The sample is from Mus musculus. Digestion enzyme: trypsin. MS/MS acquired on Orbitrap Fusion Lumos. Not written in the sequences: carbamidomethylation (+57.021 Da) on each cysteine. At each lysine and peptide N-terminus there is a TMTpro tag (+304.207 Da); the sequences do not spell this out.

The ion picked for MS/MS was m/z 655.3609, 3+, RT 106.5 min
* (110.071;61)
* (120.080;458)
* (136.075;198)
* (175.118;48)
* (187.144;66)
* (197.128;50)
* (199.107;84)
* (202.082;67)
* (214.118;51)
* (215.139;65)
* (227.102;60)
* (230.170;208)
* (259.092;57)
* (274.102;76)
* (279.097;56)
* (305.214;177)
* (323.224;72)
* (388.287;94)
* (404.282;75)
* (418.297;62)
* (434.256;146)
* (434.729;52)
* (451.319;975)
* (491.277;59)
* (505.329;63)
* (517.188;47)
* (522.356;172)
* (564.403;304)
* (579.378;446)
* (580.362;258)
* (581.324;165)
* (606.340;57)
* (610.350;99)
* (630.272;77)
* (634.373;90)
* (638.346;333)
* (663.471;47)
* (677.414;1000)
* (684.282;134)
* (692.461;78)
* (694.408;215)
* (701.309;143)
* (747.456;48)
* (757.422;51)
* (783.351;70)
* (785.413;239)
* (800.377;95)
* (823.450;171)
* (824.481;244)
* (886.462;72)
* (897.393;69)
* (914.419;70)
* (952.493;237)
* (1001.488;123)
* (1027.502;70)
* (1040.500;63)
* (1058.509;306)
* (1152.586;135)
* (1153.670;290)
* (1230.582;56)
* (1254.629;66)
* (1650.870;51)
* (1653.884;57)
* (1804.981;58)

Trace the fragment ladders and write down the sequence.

Precursor: m/z 655.3609; charge: 3+; neutral mass: 1963.061 Da.

y series | from C-terminus | start H2O + H+ (19.018):
y1 451.319: +432.301 = K(+304.21)
y2 564.403: +113.084 = L/I
y3 663.471: +99.068 = V
MH+ - last y ion: 1300.60 = a stretch that the mass alone does not identify

b fragments, read from the N-terminus, starting with one proton (1.007):
b1 434.256: +433.249 = E with the terminal +304.21
b2 581.324: +147.068 = F
b3 694.408: +113.084 = L/I
b4 823.450: +129.042 = E
b5 952.493: +129.043 = E
b7 1230.582: +278.089 = maybe D + Y, or F + M, or M + M(+15.99); order not shown

From b 1230.582, y 663.471 and the neutral mass: 71.02 = A

Combined: EFLEE[278.089 Da]AVLK. These steps give only the mass of each gap. Any L could be I.

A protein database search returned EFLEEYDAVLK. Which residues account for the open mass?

The gap of 278.089 is YD, calculated 278.090.
Total: 1963.080 Da calculated, 1963.061 Da from the precursor.

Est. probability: 0.90
Marked peaks: 451.319: y1 | 564.403: y2 | 663.471: y3 | 434.256: b1 | 581.324: b2 | 694.408: b3 | 823.450: b4 | 952.493: b5 | 1230.582: b7 | 120.080: Imm-F | 136.075: Imm-Y | 305.214: intact tag